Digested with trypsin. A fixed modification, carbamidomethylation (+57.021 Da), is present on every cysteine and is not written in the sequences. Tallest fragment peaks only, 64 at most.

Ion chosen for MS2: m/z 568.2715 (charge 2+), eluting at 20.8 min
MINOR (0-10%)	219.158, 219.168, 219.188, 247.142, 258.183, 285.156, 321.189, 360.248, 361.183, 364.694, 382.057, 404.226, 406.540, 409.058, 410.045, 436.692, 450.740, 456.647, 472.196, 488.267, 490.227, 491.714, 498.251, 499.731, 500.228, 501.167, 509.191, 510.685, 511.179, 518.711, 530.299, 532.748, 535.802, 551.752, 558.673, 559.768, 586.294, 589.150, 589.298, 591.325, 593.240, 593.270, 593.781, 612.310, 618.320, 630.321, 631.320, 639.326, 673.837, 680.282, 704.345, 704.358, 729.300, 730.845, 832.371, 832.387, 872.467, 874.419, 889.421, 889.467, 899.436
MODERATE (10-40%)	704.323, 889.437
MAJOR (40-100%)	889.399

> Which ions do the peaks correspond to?
361.18: y3 +GER
490.23: y4 +E
589.30: y5 +V
704.32: y6 +D
889.40: y8 +GQ
247.14: b2 +FV
832.39: b8
436.69: y8-NH3++
559.77: p-NH3++
285.16: VGQ internal

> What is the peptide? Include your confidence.
1. FVGQDVEGER (99%)

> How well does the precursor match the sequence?
m/z (calc) = 568.2726; error = -1.9 ppm.

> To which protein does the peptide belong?
CTP synthase 1 (CTPS1, P17812), residues 499 to 508.